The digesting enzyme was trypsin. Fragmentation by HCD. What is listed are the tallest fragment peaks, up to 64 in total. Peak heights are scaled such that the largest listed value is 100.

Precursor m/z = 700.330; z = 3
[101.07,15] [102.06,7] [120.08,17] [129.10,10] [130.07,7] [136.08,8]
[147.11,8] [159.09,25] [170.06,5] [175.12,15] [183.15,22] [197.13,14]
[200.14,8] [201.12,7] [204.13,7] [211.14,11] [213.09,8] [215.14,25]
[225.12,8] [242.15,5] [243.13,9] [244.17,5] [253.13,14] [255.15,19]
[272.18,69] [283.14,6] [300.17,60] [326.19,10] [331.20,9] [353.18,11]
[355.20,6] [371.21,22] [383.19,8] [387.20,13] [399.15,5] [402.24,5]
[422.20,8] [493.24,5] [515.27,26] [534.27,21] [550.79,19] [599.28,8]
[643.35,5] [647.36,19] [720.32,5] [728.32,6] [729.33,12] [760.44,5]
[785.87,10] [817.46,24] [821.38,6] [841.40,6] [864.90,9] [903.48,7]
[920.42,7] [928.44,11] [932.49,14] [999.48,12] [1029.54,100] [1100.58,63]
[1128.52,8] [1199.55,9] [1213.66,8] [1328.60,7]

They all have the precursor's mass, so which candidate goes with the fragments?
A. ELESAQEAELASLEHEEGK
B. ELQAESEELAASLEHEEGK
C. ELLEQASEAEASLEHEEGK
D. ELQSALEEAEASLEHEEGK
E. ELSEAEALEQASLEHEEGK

D, which is ELQSALEEAEASLEHEEGK.

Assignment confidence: 0.99
Matched peaks:
101.07,Q immonium
102.06,a1
129.10,y1-H2O
147.11,y1
204.13,y2
215.14,a2
225.12,b2-H2O
243.13,b2
353.18,b3-H2O
599.28,y5
720.32,y13-H2O 2+
728.32,y6
729.33,y13 2+
785.87,y14 2+
821.38,y15 2+
841.40,y7
864.90,y16 2+
920.42,y17-NH3 2+
928.44,y8
999.48,y9
1128.52,y10
1199.55,y11
1328.60,y12